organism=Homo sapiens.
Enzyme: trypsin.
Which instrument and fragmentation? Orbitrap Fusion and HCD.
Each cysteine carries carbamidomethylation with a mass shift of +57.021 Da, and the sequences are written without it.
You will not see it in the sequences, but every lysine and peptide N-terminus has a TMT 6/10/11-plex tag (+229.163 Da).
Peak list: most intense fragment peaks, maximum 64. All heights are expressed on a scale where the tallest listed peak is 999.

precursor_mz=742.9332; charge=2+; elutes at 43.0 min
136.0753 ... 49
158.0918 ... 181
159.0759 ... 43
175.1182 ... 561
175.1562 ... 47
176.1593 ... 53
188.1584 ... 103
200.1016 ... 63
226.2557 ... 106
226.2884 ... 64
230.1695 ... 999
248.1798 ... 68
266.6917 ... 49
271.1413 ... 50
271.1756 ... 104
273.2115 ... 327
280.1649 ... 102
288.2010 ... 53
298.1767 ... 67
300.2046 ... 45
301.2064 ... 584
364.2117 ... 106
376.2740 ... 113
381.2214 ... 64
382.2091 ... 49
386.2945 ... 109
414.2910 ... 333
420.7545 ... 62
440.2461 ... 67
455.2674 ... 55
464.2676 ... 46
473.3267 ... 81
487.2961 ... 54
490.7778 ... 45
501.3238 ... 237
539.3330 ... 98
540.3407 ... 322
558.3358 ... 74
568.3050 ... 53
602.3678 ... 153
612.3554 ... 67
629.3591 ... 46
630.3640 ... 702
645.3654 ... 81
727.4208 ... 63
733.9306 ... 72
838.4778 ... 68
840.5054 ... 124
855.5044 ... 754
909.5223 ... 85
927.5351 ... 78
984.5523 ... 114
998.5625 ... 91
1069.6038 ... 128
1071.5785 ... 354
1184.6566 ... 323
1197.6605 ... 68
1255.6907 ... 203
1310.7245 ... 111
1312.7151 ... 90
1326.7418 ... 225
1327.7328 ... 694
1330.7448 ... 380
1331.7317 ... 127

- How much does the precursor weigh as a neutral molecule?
  Mass (neutral) 1483.852 Da, computed as (m/z − 1.00728) × 2.

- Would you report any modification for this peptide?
  No, none to report.

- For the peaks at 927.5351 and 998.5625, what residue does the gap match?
  The interval measures 71.0274 and matches alanine (A), residue mass 71.0371.

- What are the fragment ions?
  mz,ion
175.12,y1 +R
288.20,y2 +L
487.30,y4 +AQ
558.34,y5 +A
645.37,y6 +S
855.50,y8 +PL
984.55,y9 +E
1071.58,y10 +S
1184.66,y11 +L
301.21,b1 +A
414.29,b2 +L
501.32,b3 +S
630.36,b4 +E
727.42,b5 +P
840.51,b6 +L
927.54,b7 +S
998.56,b8 +A
1069.60,b9 +A
1197.66,b10 +Q
158.09,y1-17
271.18,y2-17
838.48,y8-17
612.36,b4-18
909.52,b7-18
273.21,a1
386.29,a2
473.33,a3
602.37,a4
733.93,precursor-18(2+)
159.08,SA internal
200.10,AQ internal
271.14,AAQ internal
280.16,PLS-18 internal
298.18,PLS internal
440.25,PLSAA internal
568.31,PLSAAQ internal
230.17,whole tag

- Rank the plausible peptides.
  ALSEPLSAAQLR - high

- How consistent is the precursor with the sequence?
  That is an error of -2.9 ppm, since the calculated m/z is 742.9353.

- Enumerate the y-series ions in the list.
  y1, y2, y4, y5, y6, y8, y9, y10 and y11.

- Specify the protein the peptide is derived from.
  Cholinephosphotransferase 1 (CHPT1, Q8WUD6), residues 16 to 27.